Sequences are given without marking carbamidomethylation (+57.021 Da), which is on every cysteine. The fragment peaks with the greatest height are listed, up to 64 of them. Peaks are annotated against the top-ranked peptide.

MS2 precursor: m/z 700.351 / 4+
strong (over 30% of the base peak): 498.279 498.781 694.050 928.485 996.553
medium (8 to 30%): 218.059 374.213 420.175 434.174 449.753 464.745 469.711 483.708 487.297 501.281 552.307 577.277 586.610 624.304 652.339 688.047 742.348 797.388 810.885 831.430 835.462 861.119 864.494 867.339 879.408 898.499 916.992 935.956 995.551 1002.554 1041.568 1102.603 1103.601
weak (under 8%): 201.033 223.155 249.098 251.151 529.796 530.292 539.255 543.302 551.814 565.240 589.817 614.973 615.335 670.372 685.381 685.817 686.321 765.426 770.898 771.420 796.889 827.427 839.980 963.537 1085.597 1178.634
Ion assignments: [(374.213, "y3 +AQR"), (487.297, "y4 +L"), (831.430, "y7 +SEQ"), (928.485, "y8 +P"), (464.745, "y8++"), (1041.568, "y9 +L"), (1178.634, "y10 +H"), (589.817, "y10++"), (835.462, "y14++"), (916.992, "y15++ +Y"), (771.420, "y19+++"), (861.119, "y22+++ +GPD"), (218.059, "b2 +GC"), (867.339, "b8"), (434.174, "b8++"), (483.708, "b9++ +V"), (565.240, "b10++ +Y"), (685.817, "b12++ +LQ"), (742.348, "b13++ +L"), (810.885, "b14++ +H"), (879.408, "b15++ +H"), (586.610, "b15+++"), (935.956, "b16++ +L"), (624.304, "b16+++"), (223.155, "LH-CO internal"), (251.151, "LH internal"), (686.321, "b12++ 13C")]
Peptide matches:
1. GCGPDKDHVYLQLHHLPSEQLAQR	99%
Share of listed intensity explained: 42%
Bond coverage: 13 of 23
Protein: Succinate dehydrogenase [ubiquinone] flavoprotein subunit, mitochondrial (PSYICH_LOCUS6849, A0A9P0CTY8)
Location: 354-377
Species: Psylliodes chrysocephalus
Residues the ladder does not order: G1-C2, G3-D5, K6-H8, L11-Q12, S18-Q20, A22-R24
Probably mixed in: ATASAHIIVHTPPEVTVTPR (3+, m/z 699.72): b6 539.255, b7 652.339, b8 765.426, b9 864.494, y8 898.499, y9 995.551, b11 1102.603

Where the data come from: The analysed material came from Psylliodes chrysocephalus. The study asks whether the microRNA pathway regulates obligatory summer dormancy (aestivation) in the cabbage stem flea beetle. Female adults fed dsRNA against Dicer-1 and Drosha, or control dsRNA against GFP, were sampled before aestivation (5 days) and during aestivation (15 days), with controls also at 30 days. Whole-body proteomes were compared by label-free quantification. Conditions of this sample: material: whole body, adult females (pool of 4). The peptides result from digestion with trypsin. The spectra come from Q Exactive, and fragmentation was by HCD.